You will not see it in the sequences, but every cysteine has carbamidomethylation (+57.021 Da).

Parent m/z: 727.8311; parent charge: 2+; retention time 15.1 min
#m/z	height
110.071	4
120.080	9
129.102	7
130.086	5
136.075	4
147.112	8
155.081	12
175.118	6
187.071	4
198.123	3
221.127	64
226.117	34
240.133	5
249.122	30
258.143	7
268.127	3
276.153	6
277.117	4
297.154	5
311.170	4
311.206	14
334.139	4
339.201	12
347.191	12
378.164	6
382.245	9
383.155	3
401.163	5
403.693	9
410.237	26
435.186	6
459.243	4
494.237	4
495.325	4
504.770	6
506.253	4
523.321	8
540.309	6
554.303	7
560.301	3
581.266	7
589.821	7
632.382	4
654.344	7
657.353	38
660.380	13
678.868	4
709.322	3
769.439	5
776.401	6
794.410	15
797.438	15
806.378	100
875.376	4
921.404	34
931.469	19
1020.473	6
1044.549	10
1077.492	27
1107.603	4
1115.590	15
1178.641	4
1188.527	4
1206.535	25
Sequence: TFEGVDPQSTSMR
Conf.: almost certain
Mods: none
Calculated monoisotopic mass: 1453.6507 Da
Mass error: -2.1 ppm
Bonds covered: 9 of 12
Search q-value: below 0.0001
Observed mass: 1453.648 Da
What each peak is:
ion	m/z
y7	806.378
a2	221.127
y8	921.404
internal PQ	226.117
b2	249.122
y10	1077.492
y11	1206.535
y7++	403.693
imm F	120.080
y5	581.266
b4	435.186
y9	1020.473
y1	175.118
b3	378.164
internal EGVD	401.163
y11-H2O	1188.527
internal FE	277.117
y4	494.237
internal FEG	334.139
internal EG	187.071
internal PQ-CO	198.123
y6	709.322

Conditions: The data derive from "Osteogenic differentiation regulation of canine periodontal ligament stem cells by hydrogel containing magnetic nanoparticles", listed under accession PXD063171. Taxonomy: Canis lupus lupus. The sample: material: periodontal ligament stem cells. Digestion was done with trypsin. For these measurements the instrument was Q Exactive.